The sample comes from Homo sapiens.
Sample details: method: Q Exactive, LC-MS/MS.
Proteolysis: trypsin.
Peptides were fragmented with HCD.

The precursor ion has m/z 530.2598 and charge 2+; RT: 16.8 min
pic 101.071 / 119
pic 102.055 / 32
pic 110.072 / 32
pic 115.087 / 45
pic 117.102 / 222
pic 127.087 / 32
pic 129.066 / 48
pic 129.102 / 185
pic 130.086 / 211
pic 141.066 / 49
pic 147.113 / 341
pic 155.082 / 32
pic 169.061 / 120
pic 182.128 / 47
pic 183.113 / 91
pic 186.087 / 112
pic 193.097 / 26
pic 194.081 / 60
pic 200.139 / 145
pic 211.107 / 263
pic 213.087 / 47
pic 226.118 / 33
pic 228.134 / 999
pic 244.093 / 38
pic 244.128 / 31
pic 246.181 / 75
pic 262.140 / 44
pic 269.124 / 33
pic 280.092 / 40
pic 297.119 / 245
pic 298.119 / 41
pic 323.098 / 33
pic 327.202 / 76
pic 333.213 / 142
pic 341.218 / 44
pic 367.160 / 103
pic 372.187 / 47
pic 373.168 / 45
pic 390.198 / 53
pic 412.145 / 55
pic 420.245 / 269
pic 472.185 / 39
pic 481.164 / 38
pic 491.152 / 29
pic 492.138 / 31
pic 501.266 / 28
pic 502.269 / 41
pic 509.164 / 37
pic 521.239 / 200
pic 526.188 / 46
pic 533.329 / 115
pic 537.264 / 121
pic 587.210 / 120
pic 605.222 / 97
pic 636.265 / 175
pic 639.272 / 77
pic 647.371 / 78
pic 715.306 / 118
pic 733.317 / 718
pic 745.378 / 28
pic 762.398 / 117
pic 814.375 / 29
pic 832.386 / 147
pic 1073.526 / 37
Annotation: y1 +K (147.11); y2 +D (262.14); y3 +Q (390.20); y4 +M (521.24); y5 +N[Deamidated] (636.27); y6 +P (733.32); y6^2 (367.16); y7 +V (832.39); b2 +VQ (228.13); b3 +V (327.20); y1-H2O (129.10); y1-NH3 (130.09); y2-H2O (244.13); y3-H2O (372.19); y3-NH3 (373.17); y6-H2O (715.31); y7-H2O (814.38); b2-NH3 (211.11); a2 (200.14); internal-PN[Deamidated] (213.09); internal-QD (244.09); internal-PN[Deamidated]MQ (472.19); internal-PN[Deamidated]MQD (587.21); immonium Q (101.07)
Putative peptide: VQVPN[Deamidated]MQDK, probability 99%
Theoretical neutral mass: 1058.5066 Da
Precursor mass error: -1.5 ppm
Explained intensity: 60%
Bonds covered: 7 of 8
From protein: Splicing factor 3A subunit 1 (SF3A1, Q15459)
Position in protein: 709-717
Organism: Homo sapiens
Order not shown by the fragments: V1-Q2